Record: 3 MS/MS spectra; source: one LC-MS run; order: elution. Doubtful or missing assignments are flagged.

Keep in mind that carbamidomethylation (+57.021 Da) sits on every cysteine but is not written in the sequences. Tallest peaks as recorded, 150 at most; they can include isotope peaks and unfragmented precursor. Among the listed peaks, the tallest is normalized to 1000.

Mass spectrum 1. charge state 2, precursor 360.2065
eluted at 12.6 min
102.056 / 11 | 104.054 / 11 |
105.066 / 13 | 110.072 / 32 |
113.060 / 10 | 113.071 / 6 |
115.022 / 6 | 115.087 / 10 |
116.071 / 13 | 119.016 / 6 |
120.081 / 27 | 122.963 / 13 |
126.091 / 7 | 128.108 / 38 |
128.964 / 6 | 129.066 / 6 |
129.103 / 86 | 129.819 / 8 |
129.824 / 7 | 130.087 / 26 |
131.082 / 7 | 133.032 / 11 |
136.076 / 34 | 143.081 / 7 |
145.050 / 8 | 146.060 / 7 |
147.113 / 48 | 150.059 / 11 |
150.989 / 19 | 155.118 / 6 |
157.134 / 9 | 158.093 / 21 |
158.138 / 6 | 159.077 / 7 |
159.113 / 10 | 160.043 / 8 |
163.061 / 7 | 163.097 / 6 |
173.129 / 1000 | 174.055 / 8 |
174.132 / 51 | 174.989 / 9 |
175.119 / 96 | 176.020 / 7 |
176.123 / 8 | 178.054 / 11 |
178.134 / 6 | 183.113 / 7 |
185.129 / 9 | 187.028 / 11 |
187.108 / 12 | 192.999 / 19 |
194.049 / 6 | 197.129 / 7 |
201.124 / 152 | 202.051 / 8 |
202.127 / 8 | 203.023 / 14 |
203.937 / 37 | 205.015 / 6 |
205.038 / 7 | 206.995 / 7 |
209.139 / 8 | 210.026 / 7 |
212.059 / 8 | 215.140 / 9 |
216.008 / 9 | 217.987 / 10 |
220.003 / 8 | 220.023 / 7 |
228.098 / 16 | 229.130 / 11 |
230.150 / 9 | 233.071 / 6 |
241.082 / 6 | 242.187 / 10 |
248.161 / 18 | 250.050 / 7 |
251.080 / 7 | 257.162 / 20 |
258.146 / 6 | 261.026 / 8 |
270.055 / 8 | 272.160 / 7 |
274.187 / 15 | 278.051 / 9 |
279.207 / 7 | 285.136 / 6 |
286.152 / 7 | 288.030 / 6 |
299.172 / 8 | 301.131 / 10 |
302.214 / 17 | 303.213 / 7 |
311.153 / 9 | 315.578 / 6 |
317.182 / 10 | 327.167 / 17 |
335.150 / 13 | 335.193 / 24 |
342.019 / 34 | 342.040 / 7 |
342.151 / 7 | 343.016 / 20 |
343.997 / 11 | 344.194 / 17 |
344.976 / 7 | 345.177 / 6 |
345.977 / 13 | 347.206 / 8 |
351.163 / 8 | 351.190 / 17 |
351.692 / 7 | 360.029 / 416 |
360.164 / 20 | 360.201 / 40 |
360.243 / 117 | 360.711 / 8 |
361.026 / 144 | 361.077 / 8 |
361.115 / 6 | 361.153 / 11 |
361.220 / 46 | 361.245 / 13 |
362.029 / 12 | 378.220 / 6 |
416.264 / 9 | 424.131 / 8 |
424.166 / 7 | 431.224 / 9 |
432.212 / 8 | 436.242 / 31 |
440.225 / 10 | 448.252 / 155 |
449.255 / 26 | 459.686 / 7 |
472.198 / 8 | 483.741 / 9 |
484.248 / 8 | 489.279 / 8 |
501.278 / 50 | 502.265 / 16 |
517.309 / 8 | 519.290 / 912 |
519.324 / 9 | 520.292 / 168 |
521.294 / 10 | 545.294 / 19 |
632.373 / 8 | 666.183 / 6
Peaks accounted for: 175.119 (y1), 274.187 (y2), 448.252 (y4), 519.290 (y5), 632.373 (y6), 201.124 (b2), 272.160 (b3), 545.294 (b6), 158.093 (y1-NH3), 257.162 (y2-NH3), 344.194 (y3-NH3), 431.224 (y4-NH3), 501.278 (y5-H2O), 502.265 (y5-NH3), 183.113 (b2-H2O), 173.129 (a2), 131.082 (internal AS-CO), 157.134 (internal IA-CO), 159.077 (internal AS), 159.113 (internal SV-CO), 185.129 (internal IA), 187.108 (internal SV), 345.177 (internal ASSV), 174.132 (a2 iso1), 176.123 (y1 iso1), 202.127 (b2 iso1), 449.255 (y4 iso1), 520.292 (y5 iso1), 521.294 (y5 iso2)
Ranked matches:
1. SIASSVR (fair, 75%)

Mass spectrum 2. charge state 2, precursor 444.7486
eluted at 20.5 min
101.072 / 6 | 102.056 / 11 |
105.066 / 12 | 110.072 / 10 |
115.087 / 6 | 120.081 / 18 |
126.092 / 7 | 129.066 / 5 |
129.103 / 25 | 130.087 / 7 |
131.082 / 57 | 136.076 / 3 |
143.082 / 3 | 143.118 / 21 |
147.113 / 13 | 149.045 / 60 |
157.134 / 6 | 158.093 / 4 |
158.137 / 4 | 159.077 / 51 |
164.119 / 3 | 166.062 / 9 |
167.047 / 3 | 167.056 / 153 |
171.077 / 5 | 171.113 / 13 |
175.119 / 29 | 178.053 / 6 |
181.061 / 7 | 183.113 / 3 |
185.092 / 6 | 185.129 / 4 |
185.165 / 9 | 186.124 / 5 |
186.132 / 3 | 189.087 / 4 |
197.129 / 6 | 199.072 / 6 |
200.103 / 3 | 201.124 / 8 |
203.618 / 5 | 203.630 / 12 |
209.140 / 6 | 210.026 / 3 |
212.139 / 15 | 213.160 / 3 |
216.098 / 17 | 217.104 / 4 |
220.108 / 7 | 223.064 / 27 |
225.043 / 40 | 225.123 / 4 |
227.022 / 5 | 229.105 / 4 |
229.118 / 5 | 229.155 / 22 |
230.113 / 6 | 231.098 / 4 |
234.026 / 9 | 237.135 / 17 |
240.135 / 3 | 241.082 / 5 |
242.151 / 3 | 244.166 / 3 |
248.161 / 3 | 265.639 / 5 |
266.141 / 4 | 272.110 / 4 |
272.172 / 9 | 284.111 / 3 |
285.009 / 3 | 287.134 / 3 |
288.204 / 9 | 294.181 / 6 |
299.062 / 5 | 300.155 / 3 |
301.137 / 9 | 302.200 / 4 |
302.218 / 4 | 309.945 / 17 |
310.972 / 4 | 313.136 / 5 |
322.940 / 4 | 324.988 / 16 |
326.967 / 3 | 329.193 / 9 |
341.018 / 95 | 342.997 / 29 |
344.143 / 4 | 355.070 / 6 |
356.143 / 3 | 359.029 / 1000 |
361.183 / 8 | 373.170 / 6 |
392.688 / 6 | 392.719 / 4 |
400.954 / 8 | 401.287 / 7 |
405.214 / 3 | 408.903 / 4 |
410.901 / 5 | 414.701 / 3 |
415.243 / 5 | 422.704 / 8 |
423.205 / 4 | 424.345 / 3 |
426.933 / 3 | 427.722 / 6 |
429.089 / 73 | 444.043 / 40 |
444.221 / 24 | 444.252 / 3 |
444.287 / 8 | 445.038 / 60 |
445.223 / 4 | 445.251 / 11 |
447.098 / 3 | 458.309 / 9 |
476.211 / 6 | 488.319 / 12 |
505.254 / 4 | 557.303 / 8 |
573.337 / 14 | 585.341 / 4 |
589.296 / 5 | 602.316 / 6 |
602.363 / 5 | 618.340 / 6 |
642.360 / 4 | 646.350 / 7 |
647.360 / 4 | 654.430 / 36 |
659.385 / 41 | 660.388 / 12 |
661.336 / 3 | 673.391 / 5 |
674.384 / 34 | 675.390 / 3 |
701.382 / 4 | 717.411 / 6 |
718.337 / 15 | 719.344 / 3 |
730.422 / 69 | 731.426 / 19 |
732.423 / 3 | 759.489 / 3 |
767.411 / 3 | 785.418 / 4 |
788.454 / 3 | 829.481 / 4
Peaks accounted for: 175.119 (y1), 288.204 (y2), 401.287 (y3), 488.319 (y4), 602.363 (y5), 659.385 (y6), 730.422 (y7), 159.077 (b2), 230.113 (b3), 287.134 (b4), 158.093 (y1-NH3), 585.341 (y5-NH3), 642.360 (y6-NH3), 392.719 (y8-NH3^2), 131.082 (a2), 660.388 (y6 iso1), 731.426 (y7 iso1), 732.423 (y7 iso2)
Ranked matches:
1. SAAGNSILR (good, 90%)
Monoisotopic mass: 887.4825 Da | Precursor mass error: +0.2 ppm | Intensity explained: 12% | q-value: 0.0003 | Order taken from the database: S1-A2

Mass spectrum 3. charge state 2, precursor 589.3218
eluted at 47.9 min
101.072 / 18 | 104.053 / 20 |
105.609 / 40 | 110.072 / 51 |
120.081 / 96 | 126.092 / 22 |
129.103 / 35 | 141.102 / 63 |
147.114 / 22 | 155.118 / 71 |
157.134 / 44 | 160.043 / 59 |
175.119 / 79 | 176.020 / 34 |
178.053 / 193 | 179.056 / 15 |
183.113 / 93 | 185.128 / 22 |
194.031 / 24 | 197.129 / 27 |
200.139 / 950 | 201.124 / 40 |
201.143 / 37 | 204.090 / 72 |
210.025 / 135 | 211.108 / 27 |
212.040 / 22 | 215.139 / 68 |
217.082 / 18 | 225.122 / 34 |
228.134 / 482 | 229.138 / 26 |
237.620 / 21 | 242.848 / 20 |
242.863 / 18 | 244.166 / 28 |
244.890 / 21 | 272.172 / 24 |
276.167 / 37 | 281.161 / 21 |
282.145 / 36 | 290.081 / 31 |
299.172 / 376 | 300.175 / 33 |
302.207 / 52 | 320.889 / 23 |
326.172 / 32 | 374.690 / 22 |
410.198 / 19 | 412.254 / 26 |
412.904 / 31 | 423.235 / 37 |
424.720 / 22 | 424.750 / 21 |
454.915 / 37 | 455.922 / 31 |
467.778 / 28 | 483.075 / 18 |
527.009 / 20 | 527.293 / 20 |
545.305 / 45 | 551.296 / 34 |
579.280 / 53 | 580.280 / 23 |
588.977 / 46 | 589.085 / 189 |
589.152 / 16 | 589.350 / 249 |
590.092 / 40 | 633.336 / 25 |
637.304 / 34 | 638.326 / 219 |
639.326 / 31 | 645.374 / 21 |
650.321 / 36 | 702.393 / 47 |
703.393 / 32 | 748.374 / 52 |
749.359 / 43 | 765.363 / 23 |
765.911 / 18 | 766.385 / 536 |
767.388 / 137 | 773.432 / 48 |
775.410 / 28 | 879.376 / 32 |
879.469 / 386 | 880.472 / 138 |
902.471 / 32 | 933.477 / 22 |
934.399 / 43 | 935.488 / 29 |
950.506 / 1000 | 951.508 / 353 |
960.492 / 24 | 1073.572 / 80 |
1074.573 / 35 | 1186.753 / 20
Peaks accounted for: 175.119 (y1), 276.167 (y2), 423.235 (y3), 551.296 (y4), 638.326 (y5), 766.385 (y6), 879.469 (y7), 950.506 (y8), 228.134 (b2), 299.172 (b3), 412.254 (b4), 902.471 (b8), 748.374 (y6-H2O), 749.359 (y6-NH3), 374.690 (y6-H2O^2), 933.477 (y8-NH3), 211.108 (b2-NH3), 281.161 (b3-H2O), 282.145 (b3-NH3), 200.139 (a2), 157.134 (internal IA-CO), 185.128 (internal IA), 101.072 (imm. Q), 120.081 (imm. F), 201.143 (a2 iso1), 229.138 (b2 iso1), 300.175 (b3 iso1), 639.326 (y5 iso1), 767.388 (y6 iso1), 880.472 (y7 iso1), 951.508 (y8 iso1)
Ranked matches:
1. NIAIQSQFTR (firm, 99%)
Monoisotopic mass: 1176.6251 Da | Precursor mass error: +3.3 ppm | Intensity explained: 65% | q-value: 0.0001 | Order taken from the database: N1-I2

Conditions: Species sampled: Homo sapiens. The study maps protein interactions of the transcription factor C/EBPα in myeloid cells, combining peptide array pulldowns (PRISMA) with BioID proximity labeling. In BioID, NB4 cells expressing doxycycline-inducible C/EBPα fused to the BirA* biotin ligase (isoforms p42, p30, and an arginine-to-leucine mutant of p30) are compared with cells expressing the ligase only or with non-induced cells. Digestion: trypsin. Note that fragmentation was by HCD.